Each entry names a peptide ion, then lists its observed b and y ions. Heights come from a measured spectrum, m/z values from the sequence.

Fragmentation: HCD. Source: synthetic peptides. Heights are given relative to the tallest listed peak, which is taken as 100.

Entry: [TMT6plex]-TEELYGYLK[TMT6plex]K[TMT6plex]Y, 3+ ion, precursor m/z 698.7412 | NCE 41
• 182.081, 2% y1+
• 331.218, 24% b1+
• 448.802, 8% y3++
• 460.260, 41% b2+
• 505.344, 14% y4++
• 539.339, 41% y2+
• 586.876, 7% y5++
• 589.303, 100% b3+
• 615.387, 20% y6++
• 696.918, 20% y7++
• 702.387, 67% b4+
• 753.460, 17% y8++
• 778.442, 12% b9++
• 817.982, 8% y9++
• 865.450, 38% b5+
• 882.503, 7% y10++
• 896.597, 21% y3+
• 922.472, 50% b6+
• 1009.681, 13% y4+
• 1085.535, 40% b7+
• 1172.744, 7% y5+
• 1198.619, 21% b8+
• 1229.766, 25% y6+
• 1392.829, 10% y7+
• 1505.913, 5% y8+

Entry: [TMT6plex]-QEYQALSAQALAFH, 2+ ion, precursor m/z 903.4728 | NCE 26
• 156.077, 100% y1+
• 303.145, 71% y2+
• 358.229, 7% b1+
• 374.182, 39% y3+
• 487.266, 23% y4+
• 558.303, 10% y5+
• 650.335, 5% b3+
• 686.362, 3% y6+
• 757.399, 3% y7+
• 778.393, 8% b4+
• 844.431, 5% y8+
• 849.430, 12% b5+
• 957.515, 2% y9+
• 962.514, 22% b6+
• 1028.552, 2% y10+
• 1049.547, 7% b7+
• 1120.584, 7% b8+
• 1248.642, 9% b9+
• 1319.674, 12% y12+
• 1432.763, 11% b11+
• 1448.717, 1% y13+
• 1503.800, 14% b12+
• 1650.869, 7% b13+

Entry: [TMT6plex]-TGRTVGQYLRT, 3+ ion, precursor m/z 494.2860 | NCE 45
• 120.066, 10% y1+
• 272.674, 33% b3++
• 276.167, 14% y2+
• 323.198, 8% b4++
• 331.218, 26% b1+
• 372.732, 8% b5++
• 388.239, 33% b2+
• 389.251, 20% y3+
• 401.243, 32% b6++
• 465.272, 100% b7++
• 546.804, 29% b8++
• 547.309, 16% y9++
• 552.314, 22% y4+
• 575.820, 10% y10++
• 603.346, 16% b9++
• 680.373, 7% y5+
• 737.394, 54% y6+
• 801.478, 8% b6+
• 836.462, 34% y7+
• 929.537, 12% b7+
• 937.510, 13% y8+

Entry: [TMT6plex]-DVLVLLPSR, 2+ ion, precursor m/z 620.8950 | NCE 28
• 175.119, 84% y1+
• 345.197, 100% b1+
• 359.204, 67% y3+
• 444.266, 43% b2+
• 472.288, 28% y4+
• 557.350, 55% b3+
• 585.372, 45% y5+
• 656.418, 70% b4+
• 684.440, 36% y6+
• 769.502, 66% b5+
• 797.524, 39% y7+
• 882.586, 87% b6+
• 896.593, 37% y8+
• 1066.671, 13% b8+

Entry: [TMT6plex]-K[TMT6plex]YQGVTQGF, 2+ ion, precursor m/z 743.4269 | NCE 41
• 166.086, 22% y1+
• 223.108, 6% y2+
• 351.166, 4% y3+
• 452.214, 2% y4+
• 468.289, 100% b4++
• 517.824, 42% b5++
• 568.347, 23% b6++
• 587.428, 37% b1+
• 632.377, 13% b7++
• 660.887, 5% b8++
• 750.491, 16% b2+
• 878.550, 29% b3+
• 935.571, 47% b4+
• 1034.640, 15% b5+
• 1135.688, 6% b6+

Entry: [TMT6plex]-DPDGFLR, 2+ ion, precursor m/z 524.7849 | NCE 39
• 175.119, 39% y1+
• 288.203, 3% y2+
• 345.197, 61% b1+
• 352.690, 1% y6++
• 435.271, 1% y3+
• 442.250, 2% b2+
• 492.293, 77% y4+
• 557.277, 39% b3+
• 607.320, 2% y5+
• 614.298, 27% b4+
• 704.373, 100% y6+
• 761.367, 33% b5+
• 874.451, 7% b6+